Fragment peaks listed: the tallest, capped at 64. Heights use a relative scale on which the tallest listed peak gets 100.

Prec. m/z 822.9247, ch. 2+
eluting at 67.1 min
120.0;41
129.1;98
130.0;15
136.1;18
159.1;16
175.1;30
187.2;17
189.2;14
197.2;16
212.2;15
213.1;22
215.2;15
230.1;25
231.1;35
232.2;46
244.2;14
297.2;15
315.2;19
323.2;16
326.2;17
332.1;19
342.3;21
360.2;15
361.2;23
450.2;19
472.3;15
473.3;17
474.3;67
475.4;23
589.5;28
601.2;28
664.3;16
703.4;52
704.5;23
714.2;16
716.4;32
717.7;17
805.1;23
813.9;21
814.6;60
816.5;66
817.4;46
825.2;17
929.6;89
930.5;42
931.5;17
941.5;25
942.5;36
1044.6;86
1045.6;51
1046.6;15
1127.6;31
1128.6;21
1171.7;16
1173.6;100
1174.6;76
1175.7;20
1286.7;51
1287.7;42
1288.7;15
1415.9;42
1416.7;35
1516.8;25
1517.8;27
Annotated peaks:
mz,ion
175.1,y(1)
232.2,y(2)
361.2,y(3)
474.3,y(4)
589.5,y(5)
703.4,y(6)
816.5,y(7)
929.6,y(8)
1044.6,y(9)
1173.6,y(10)
1286.7,y(11)
1415.9,y(12)
1516.8,y(13)
230.1,b(2)
472.3,b(4)
716.4,b(6)
942.5,b(8)
1171.7,b(10)
215.2,y(2)-NH3
212.2,b(2)-H2O
213.1,b(2)-NH3
342.3,b(3)-NH3
813.9,p-H2O++
475.4,y(4) isotope
704.5,y(6) isotope
930.5,y(8) isotope
1045.6,y(9) isotope
1174.6,y(10) isotope
1287.7,y(11) isotope
1416.7,y(12) isotope
1517.8,y(13) isotope
Suggested sequence: KTELEDLLNDLEGR (99%)
Mass error: -1.1 ppm
Protein match: Uncharacterized protein (A0A913XA20)
Residues: 913-926
Protein's organism: Exaiptasia diaphana
Residues the ladder does not order: none

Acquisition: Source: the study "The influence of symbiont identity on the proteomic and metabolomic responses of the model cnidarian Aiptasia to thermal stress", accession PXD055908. Derived from Exaiptasia diaphana. Experimental condition: material: host tissue fraction (symbionts removed). The digestion used trypsin. Peptides were fragmented with HCD and the spectra were recorded on Orbitrap Fusion Lumos. Low-resolution MS/MS; allow 0.5 m/z on fragment masses.